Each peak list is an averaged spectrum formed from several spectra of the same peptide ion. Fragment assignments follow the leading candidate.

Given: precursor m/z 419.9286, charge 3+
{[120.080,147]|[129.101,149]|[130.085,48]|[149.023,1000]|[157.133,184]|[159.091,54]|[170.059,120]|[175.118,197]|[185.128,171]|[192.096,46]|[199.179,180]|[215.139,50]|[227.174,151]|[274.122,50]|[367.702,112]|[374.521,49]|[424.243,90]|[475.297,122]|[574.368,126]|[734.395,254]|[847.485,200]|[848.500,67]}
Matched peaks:
175.12 y1
475.30 y4
574.37 y5
734.40 y6
367.70 y6^2
847.49 y7
424.24 y7^2
185.13 b2
157.13 a2
199.18 internal LI-28
227.17 internal LI
274.12 internal LC(cam)
848.50 y7 M+1
Candidates:
1. LALILC(cam)VTKAR (almost certain)
PTMs: carbamidomethylation on C6

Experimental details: Material from Homo sapiens was analysed. Ion dissociation was performed by HCD.